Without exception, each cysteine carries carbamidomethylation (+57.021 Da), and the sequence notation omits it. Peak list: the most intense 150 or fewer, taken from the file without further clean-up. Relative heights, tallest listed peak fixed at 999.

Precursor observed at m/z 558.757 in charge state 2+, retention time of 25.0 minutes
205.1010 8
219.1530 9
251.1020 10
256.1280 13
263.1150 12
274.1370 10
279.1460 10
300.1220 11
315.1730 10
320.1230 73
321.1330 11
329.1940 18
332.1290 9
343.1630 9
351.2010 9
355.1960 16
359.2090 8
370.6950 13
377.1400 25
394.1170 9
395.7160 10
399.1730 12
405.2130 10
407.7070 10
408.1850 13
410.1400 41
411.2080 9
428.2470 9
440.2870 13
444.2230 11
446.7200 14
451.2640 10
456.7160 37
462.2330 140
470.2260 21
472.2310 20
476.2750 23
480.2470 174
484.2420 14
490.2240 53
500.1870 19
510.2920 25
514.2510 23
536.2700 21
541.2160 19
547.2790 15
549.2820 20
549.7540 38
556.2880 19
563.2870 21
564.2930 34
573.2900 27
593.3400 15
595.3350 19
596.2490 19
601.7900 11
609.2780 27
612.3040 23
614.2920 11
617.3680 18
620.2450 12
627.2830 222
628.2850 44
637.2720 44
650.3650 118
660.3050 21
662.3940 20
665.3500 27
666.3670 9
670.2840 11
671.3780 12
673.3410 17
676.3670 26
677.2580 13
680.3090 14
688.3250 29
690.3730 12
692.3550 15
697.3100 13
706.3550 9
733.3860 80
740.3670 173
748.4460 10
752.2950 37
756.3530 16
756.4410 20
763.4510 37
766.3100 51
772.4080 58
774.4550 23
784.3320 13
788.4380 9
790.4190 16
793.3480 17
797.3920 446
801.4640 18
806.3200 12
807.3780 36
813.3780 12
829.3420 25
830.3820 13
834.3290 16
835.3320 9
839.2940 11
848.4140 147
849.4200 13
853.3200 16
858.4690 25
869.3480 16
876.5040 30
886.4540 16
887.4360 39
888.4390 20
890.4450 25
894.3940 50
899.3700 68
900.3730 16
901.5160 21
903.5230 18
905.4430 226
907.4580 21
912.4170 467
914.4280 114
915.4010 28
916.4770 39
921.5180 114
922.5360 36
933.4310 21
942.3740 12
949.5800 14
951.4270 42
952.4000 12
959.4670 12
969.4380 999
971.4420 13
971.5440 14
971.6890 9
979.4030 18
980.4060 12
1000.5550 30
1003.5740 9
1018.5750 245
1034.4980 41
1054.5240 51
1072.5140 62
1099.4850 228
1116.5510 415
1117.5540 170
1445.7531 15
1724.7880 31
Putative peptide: FGDGLM(+15.99)FDAK 99%
PTMs: oxidation on M6
Matched intensity: 52%
Bond coverage: 8 of 9
Neutral mass: 1115.499 Da
Stretches of unproven order: A9-K10
Fragment matches:
y9 969.4380
y8 912.4170
y7 797.3920
y9-64 905.4430
y5 627.2830
y4 480.2470
y6 740.3670
y8-64 848.4140
y4-18 462.2330
y7-64 733.3860
b3 320.1230
b8 899.3700
b5 490.2240
b7-18 766.3100
y8-18 894.3940
y5 13C 628.2850
b6 637.2720
y9-18 951.4270
M(+15.99)FD internal 410.1400
parent-18(2+) 549.7540
y8(2+) 456.7160
y5-18 609.2780
y6-64 676.3670
b4 377.1400
y5-64 563.2870
b8 13C 900.3730
b7 784.3320
y8-64 13C 849.4200
b9-18 952.4000
y3-18 315.1730
GDGL internal 343.1630
b2 205.1010

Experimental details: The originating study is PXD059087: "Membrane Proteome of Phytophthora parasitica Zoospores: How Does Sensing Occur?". Sample species: Phytophthora nicotianae. Sample details: material: zoospore flagella membrane fraction; time: zoospore stage; medium: V8 liquid medium, then 2% water agar for 7 days, zoospores released in water; extract: membrane-enriched (Mem-PER), SDS-PAGE gel band in-gel tryptic digest. The peptides come from proteins digested with trypsin. Note that the instrument was timsTOF Pro.